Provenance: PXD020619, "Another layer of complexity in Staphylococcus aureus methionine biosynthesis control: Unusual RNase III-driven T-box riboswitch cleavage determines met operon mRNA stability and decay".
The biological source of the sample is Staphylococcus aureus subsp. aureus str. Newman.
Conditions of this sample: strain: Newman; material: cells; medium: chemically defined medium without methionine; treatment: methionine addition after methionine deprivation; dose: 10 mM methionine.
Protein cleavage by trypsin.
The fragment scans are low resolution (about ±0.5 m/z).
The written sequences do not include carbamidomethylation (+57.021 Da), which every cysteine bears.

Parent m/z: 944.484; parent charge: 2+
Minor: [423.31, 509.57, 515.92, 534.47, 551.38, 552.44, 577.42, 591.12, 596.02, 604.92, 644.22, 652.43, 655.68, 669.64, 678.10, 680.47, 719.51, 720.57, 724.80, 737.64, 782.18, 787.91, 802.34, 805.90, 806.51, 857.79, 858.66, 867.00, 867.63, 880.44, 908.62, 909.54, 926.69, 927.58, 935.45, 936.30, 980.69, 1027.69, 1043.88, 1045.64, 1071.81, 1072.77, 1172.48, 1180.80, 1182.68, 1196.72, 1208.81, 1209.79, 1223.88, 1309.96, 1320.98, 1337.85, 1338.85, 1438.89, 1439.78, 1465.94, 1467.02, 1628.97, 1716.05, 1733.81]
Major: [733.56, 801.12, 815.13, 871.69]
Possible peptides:
1) [Delta:H(2)C(2)]-EGLPLRSEYHEQYLK	good, 85%
Mods: an acetaldehyde adduct on the N-terminus | Calculated mass: 1886.9527 Da | Matched intensity: 60% | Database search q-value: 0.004 | Organism: Staphylococcus aureus | Neutral mass: 1886.953 Da
Labelled peaks: 551.38 -> y_4 | 680.47 -> y_5 | 980.69 -> y_7 | 1196.72 -> y_9 | 1465.94 -> y_11 | 782.18 -> y_12^2+ | 867.00 -> y_14^2+ | 908.62 -> b_8 | 1071.81 -> b_9 | 1208.81 -> b_10 | 1337.85 -> b_11 | 669.64 -> b_11^2+ | 1628.97 -> b_13 | 815.13 -> b_13^2+ | 871.69 -> b_14^2+ | 534.47 -> y_4-NH3 | 1716.05 -> y_14-NH3 | 1180.80 -> a_10 | 733.56 -> y_11^2+ or b_12^2+ | 552.44 -> y_4 isotope | 909.54 -> b_8 isotope | 1072.77 -> b_9 isotope | 1209.79 -> b_10 isotope | 1338.85 -> b_11 isotope | 1467.02 -> y_11 isotope